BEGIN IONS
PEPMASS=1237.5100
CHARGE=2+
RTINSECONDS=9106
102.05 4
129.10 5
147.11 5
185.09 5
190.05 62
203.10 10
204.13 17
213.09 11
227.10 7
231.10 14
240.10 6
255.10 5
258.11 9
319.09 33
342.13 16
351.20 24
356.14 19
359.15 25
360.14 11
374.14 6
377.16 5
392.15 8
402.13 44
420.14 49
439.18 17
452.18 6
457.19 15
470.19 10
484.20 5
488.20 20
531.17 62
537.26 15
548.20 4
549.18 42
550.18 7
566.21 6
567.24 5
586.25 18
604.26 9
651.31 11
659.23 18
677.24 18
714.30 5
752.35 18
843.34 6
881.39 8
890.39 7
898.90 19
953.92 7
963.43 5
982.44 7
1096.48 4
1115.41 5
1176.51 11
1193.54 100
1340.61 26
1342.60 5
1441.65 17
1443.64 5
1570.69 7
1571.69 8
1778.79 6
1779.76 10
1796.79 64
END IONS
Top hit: [+43.0058]-M[+15.9949]ETEQPEETFPNTETNGEFGK, probability 99%
Mods: carbamylation on the N-terminus and oxidation on M1
Theoretical neutral mass: 2473.0227 Da
Precursor mass error: -7.0 ppm
Share of listed intensity explained: 51%
Backbone bonds with an ion: 15 of 20
Taxon: Homo sapiens
Precursor neutral mass: 2473.005 Da
Assigned peaks:
- imm. E, 102.05
- y1-H2O, 129.10
- y1, 147.11
- y2, 204.13
- internal-ETE-H2O, 342.13
- y3, 351.20
- internal-PEE, 356.14
- internal-TEQ, 359.15
- internal-ETE, 360.14
- internal-PEET, 457.19
- internal-EQPE, 484.20
- internal-ETEQ, 488.20
- y5, 537.26
- b4, 550.18
- internal-PEETF, 604.26
- y6, 651.31
- y7, 752.35
- y8, 881.39
- y16-NH3²⁺, 890.39
- y16²⁺, 898.90
- y17-H2O²⁺, 953.92
- y9, 982.44
- y10, 1096.48
- y11-NH3, 1176.51
- y11, 1193.54
- y12, 1340.61
- y13, 1441.65
- y14, 1570.69
- y14 iso1, 1571.69
- y16-H2O, 1778.79
- y16-NH3, 1779.76
- y16, 1796.79

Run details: Derived from Homo sapiens. The peptides come from proteins digested with trypsin. The spectra were recorded with HCD fragmentation.